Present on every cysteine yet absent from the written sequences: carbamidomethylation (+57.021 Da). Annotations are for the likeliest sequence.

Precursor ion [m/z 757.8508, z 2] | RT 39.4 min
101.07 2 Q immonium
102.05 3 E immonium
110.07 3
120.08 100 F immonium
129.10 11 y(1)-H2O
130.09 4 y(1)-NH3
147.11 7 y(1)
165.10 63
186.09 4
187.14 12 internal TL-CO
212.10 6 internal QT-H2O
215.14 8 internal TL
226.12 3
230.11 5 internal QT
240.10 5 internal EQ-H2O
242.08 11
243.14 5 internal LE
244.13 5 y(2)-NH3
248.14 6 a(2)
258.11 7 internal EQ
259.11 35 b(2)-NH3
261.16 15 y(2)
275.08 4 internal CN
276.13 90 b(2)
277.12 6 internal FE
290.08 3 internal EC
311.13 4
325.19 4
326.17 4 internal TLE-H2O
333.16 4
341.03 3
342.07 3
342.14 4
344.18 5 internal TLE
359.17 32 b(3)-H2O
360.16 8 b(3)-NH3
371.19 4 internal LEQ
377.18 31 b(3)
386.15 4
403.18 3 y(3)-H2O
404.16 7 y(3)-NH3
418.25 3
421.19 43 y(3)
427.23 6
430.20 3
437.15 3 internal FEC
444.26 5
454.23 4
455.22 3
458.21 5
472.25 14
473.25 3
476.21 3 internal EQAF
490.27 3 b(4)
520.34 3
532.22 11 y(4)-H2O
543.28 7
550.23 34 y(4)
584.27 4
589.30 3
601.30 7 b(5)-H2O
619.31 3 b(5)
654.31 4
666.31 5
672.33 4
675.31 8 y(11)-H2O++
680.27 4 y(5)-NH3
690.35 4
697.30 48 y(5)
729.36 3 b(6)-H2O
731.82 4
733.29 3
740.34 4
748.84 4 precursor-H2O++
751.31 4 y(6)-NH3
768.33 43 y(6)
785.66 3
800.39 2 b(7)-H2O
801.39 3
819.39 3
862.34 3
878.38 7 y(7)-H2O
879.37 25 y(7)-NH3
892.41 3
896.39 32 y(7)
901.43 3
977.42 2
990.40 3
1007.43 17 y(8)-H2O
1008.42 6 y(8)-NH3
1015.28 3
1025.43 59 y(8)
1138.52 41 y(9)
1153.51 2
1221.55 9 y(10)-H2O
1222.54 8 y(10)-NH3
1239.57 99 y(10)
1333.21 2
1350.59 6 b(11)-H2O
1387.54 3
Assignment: FQTLEQAFECNK, 99%
PTMs: only the fixed ones
Calculated monoisotopic mass: 1513.6871 Da
Error: -0.1 ppm
Bond coverage: 10 of 11
Precursor neutral mass: 1513.687 Da
Order not fixed by the main ion series: F1-Q2

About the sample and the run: Conditions of this sample: run type: standard. These are HCD spectra. These are synthetic peptides, not a digest.